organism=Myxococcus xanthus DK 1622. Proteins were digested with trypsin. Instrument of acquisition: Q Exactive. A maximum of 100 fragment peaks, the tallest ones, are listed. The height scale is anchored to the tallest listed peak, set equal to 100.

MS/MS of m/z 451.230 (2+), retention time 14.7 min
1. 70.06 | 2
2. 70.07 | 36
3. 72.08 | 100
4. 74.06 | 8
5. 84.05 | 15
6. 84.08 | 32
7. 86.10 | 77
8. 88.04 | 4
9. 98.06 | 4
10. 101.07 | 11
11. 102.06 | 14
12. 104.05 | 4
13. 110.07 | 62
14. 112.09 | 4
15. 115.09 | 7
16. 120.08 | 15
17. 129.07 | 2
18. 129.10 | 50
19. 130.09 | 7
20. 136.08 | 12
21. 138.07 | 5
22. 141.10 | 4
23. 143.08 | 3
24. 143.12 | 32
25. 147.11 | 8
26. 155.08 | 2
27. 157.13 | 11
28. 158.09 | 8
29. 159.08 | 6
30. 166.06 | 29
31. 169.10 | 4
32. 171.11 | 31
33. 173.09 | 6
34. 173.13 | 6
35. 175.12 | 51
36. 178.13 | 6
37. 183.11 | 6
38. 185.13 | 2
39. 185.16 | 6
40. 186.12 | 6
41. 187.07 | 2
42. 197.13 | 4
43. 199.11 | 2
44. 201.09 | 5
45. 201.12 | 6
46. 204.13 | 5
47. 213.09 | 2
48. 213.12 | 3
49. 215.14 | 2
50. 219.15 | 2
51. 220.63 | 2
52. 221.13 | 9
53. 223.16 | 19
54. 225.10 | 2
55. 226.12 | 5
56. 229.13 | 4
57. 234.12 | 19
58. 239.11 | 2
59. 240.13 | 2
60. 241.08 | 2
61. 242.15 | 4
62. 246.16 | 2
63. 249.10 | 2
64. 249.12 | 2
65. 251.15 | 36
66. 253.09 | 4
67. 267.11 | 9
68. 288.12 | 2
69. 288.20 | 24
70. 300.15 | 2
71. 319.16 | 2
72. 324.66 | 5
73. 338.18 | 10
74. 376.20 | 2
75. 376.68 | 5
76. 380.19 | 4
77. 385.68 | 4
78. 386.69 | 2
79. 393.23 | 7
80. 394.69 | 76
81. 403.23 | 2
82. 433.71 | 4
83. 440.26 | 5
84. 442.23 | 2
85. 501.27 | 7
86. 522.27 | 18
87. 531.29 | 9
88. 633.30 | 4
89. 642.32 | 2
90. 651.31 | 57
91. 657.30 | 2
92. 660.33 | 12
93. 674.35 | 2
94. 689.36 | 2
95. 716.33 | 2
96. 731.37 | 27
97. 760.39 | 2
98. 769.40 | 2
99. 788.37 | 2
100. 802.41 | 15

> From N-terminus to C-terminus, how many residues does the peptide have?
It has 7 residues.

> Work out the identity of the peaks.
| m/z | ion |
|---|---|
| 86.10 | imm L/I |
| 394.69 | y6(2+) |
| 110.07 | imm H |
| 651.31 | y5 |
| 175.12 | y1 |
| 251.15 | b2 |
| 223.16 | a2 |
| 522.27 | y4 |
| 84.05 | imm E-H2O |
| 120.08 | imm F |
| 102.06 | imm E |
| 158.09 | y1-NH3 |
| 393.23 | y3 |
| 633.30 | y5-H2O |
| 229.13 | y2-NH3 |
| 380.19 | b3 |
| 385.68 | y6-H2O(2+) |
| 112.09 | imm R-NH3 |
| 788.37 | y6 |
| 246.16 | y2 |
| 376.20 | y3-NH3 |

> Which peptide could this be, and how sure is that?
- LHEEFAR (confidence 0.99)

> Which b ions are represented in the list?
b2 and b3.

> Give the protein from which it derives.
Ribosomal RNA small subunit methyltransferase I (rsmI, Q1D6H8), residues 192 to 198.

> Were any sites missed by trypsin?
No site was missed.

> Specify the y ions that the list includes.
y1, y2, y3, y4, y5 and y6.